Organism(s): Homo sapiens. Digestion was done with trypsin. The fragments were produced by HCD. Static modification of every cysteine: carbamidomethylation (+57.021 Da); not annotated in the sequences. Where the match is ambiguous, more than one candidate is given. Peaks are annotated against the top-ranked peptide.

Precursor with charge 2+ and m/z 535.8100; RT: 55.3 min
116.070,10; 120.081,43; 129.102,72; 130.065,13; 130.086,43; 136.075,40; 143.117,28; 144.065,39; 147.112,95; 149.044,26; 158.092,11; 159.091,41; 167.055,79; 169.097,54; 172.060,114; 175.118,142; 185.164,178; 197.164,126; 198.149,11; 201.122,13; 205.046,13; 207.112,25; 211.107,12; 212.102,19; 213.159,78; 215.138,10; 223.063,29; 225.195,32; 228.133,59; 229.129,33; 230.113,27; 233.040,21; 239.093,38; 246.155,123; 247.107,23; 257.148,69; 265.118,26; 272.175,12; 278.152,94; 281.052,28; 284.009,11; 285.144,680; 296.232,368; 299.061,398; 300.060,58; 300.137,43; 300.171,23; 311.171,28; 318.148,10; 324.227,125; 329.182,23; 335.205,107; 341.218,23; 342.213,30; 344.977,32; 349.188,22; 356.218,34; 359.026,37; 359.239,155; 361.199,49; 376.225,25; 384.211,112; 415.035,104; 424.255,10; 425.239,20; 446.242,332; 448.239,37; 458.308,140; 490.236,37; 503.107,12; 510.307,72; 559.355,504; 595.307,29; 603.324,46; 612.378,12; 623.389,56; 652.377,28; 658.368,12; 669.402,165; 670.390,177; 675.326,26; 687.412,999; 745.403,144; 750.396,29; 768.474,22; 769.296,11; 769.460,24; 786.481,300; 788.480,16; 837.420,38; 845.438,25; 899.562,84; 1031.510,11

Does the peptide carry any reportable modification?
Yes, it bears acetylation on the N-terminus.

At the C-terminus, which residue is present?
R, arginine.

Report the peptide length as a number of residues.
The peptide has 9 residues.

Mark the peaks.
| m/z | ion |
|---|---|
| 175.118 | y1+ +R |
| 246.155 | y2+ +A |
| 359.239 | y3+ +L |
| 458.308 | y4+ +V |
| 559.355 | y5+ +T |
| 687.412 | y6+ +Q |
| 786.481 | y7+ +V |
| 899.562 | y8+ +L |
| 172.060 | b1+ +[Acetyl]-E |
| 285.144 | b2+ +L |
| 384.211 | b3+ +V |
| 158.092 | y1-NH3+ |
| 229.129 | y2-NH3+ |
| 342.213 | y3-NH3+ |
| 669.402 | y6-H2O+ |
| 670.390 | y6-NH3+ |
| 335.205 | y6-H2O++ |
| 768.474 | y7-H2O+ |
| 769.460 | y7-NH3+ |
| 595.307 | b5-H2O+ |
| 144.065 | a1+ |
| 257.148 | a2+ |
| 356.218 | a3+ |
| 185.164 | LV-CO internal |
| 201.122 | TV internal |
| 212.102 | QT-H2O internal |
| 213.159 | LV internal |
| 228.133 | VQ internal |
| 230.113 | QT internal |
| 311.171 | VQT-H2O internal |
| 329.182 | VQT internal |
| 341.218 | LVQ internal |

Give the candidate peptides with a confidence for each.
{"[Acetyl]-ELVQTVLAR": "almost certain, 99%"}

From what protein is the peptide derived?
AP-1 complex subunit sigma-2 (AP1S2, P56377), residues 33 to 41.

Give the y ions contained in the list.
y1, y2, y3, y4, y5, y6, y7 and y8.

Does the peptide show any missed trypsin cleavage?
None were missed.